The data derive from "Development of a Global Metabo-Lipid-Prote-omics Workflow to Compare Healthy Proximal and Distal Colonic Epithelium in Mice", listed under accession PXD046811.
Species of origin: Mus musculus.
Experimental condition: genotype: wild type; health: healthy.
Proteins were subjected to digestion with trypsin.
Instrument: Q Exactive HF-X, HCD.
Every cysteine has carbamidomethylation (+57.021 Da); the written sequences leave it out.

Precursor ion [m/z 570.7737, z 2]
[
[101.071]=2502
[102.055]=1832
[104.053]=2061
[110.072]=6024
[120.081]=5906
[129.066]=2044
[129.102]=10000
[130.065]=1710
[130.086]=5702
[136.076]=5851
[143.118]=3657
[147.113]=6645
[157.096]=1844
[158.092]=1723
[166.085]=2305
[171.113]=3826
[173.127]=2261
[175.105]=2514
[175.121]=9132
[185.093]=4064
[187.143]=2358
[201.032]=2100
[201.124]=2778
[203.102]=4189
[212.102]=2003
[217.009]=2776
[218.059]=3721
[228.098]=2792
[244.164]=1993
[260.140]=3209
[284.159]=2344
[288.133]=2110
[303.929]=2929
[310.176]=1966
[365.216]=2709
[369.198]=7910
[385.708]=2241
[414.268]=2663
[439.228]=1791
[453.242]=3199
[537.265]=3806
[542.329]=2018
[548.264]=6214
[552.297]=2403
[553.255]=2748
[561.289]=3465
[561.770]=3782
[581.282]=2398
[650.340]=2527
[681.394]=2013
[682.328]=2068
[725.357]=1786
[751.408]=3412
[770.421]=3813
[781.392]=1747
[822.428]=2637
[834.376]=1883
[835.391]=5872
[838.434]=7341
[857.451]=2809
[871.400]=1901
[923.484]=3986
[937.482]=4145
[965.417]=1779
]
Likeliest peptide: GCTATLGN[Deamidated]FAK
Confidence in the match: 95%
PTMs: deamidation on N8; Chemical formula: C48H77N13O17S; Matched intensity: 28%; Bond coverage: 7 of 10; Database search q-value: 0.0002; Order not fixed by the main ion series: G1-C2, G7-N8, F9-A10
Labelled peaks:
129.102  y1-18
147.113  y1
120.081  imm(F)
130.086  y1-17
923.484  y9
537.265  y5
561.770  precursor-18^2+
218.059  b2
751.408  y7
453.242  y9-18^2+
201.124  y2-17
365.216  y3
822.428  y8
650.340  y6